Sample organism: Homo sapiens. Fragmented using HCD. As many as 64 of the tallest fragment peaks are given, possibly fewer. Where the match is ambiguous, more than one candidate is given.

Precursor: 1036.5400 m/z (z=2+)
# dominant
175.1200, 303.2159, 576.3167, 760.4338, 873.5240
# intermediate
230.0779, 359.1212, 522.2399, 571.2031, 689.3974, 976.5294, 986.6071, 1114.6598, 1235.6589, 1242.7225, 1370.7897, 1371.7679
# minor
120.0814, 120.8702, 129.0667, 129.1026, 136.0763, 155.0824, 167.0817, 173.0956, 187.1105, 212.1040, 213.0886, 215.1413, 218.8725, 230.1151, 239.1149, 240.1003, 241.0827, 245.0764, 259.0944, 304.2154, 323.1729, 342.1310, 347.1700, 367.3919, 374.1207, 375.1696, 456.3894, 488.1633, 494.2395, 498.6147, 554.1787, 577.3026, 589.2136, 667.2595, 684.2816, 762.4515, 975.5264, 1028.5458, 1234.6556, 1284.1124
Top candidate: NDEETIQQQILALSADKR
Match probability: 99%
Alternative assignments: -
Modified residues: none
Chemical formula: C86H146N26O33
Theoretical neutral mass: 2071.0546 Da
Precursor mass error: +5.3 ppm
Matched intensity: 65%
Protein: Synapse-associated protein 1 (SYAP1, Q96A49)
Observed mass: 2071.065 Da
Fragment matches: 175.12 is y1, 215.14 is int. TI, 230.08 is b2, 241.08 is int. EE-18, 245.08 is int. DE, 259.09 is int. EE, 303.22 is y2, 359.12 is b3, 374.12 is int. DEE, 488.16 is b4, 571.20 is b5-18, 576.32 is y5, 589.21 is b5, 684.28 is b6-18, 689.40 is y6, 760.43 is y7, 873.52 is y8, 986.61 is y9, 1114.66 is y10, 1242.72 is y11, 1370.79 is y12